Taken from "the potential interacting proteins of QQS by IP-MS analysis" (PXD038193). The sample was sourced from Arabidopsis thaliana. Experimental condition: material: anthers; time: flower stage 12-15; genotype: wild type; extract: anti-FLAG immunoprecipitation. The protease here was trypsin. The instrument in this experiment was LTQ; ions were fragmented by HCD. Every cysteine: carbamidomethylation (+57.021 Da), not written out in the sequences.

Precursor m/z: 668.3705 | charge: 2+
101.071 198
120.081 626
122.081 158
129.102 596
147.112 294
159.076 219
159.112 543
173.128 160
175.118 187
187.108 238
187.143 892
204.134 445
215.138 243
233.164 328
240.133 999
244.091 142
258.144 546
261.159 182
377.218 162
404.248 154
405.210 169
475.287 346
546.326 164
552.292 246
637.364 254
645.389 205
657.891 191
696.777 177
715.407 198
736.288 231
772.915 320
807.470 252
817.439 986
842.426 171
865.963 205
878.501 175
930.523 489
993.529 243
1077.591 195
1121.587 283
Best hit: TIQDAGLYSVLR, probability 95%
Modifications: none; Molecular formula: C59H98N16O19; Explained intensity: 24%; Precursor neutral mass: 1334.726 Da
What each peak is: 101.071 Q immonium, 175.118 y1, 187.143 a2, 215.138 b2, 244.091 int(DAG), 552.292 y10-H2O++, 637.364 y5, 807.470 y7, 878.501 y8, 993.529 y9, 1121.587 y10
Another precursor seems to contribute: GSLFLGDVATQVK (2+), giving 147.112 y1, 258.144 b3, 405.210 b4, 475.287 y4, 546.326 y5, 645.389 y6, 817.439 y8, 930.523 y9, 1077.591 y10